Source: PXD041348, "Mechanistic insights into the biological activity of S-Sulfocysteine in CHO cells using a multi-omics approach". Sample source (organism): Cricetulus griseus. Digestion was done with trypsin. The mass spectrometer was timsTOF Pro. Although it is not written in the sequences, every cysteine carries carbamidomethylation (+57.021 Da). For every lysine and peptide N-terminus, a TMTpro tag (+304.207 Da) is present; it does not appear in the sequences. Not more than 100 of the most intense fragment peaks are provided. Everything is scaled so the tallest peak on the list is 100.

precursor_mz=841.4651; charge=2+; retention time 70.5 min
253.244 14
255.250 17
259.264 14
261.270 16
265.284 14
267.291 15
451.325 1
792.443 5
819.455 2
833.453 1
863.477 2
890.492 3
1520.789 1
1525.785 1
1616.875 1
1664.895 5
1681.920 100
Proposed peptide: ELNGTAPEDK
Estimated confidence: 0.90
Backbone bonds with an ion: 3 of 9; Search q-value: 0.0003; Protein: Phospholipase A-2-activating protein (Plaa, G3HH63); Measured neutral mass: 1680.916 Da; Order not fixed by the main ion series: E1-T5, P7-D9
Fragment assignments: {"451.325": "y1", "792.443": "y4", "819.455": "b5", "863.477": "y5", "890.492": "b6", "1681.920": "prec"}